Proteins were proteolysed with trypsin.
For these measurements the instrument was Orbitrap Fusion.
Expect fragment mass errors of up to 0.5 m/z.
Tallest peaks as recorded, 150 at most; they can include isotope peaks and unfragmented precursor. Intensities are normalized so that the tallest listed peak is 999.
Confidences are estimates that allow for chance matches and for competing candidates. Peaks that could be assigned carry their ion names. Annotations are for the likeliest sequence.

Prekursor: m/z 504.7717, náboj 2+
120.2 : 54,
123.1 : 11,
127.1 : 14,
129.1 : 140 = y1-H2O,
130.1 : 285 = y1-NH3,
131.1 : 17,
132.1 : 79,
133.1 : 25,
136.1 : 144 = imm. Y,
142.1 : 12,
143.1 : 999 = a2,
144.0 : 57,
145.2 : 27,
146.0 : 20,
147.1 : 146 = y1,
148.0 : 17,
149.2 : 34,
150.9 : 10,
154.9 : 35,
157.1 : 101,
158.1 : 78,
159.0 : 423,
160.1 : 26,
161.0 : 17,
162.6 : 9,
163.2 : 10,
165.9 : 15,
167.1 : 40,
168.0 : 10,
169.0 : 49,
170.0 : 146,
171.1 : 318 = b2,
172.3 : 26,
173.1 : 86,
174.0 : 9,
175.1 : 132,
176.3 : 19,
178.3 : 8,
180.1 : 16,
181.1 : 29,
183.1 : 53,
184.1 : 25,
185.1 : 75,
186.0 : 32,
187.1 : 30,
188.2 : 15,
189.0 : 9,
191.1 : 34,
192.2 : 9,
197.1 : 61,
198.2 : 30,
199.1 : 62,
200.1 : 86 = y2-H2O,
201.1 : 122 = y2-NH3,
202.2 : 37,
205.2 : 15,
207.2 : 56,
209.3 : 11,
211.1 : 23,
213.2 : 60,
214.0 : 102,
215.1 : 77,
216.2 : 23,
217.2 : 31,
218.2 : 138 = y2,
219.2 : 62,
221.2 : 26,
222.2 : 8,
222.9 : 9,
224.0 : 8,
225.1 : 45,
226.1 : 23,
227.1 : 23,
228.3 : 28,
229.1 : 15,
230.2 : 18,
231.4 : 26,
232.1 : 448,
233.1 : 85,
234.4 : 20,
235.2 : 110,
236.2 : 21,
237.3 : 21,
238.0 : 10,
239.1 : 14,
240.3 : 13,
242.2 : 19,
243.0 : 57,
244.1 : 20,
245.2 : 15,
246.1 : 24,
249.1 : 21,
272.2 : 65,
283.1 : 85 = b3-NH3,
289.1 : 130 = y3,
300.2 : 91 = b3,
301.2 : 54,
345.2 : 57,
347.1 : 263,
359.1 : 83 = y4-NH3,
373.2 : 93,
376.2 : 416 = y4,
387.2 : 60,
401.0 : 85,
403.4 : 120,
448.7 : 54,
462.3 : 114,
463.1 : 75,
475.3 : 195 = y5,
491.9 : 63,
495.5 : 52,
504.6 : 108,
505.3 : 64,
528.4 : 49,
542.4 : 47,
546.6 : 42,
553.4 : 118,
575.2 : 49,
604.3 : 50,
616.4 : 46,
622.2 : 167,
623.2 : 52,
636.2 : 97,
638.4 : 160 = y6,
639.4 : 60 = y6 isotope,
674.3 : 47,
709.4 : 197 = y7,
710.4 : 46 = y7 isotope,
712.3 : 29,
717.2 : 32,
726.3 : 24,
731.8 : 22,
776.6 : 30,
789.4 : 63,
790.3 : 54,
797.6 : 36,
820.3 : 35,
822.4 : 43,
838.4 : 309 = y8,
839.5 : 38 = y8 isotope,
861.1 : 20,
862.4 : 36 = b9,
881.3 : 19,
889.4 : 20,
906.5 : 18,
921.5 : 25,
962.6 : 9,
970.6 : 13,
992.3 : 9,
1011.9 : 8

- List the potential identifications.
  GLEAYVSAAK
Estimated probability: 99%

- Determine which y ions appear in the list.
  y1, y2, y3, y4, y5, y6, y7 and y8.